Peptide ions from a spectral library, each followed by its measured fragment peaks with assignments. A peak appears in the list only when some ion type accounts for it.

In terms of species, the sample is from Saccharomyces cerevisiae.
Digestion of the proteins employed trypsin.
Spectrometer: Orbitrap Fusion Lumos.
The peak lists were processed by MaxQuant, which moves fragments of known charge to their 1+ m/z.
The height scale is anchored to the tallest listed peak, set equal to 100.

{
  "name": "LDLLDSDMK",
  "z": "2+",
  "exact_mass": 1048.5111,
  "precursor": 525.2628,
  "peak_list": {"199.181": [34.38, "LL-CO internal"], "201.124": [37.08, "a2+"], "227.176": [47.75, "LL internal"], "229.119": [55.91, "b2+"], "278.154": [36.08, "y2+"], "318.094": [10.89, "DSD internal"], "342.203": [24.88, "b3+"], "393.178": [9.63, "y3+"], "480.213": [30.88, "y4+"], "595.240": [75.73, "y5+"], "708.324": [76.66, "y6+"], "821.408": [100.00, "y7+"], "918.424": [6.84, "y8-H2O+"], "936.435": [79.88, "y8+"]}
}
Posterior probability: 99%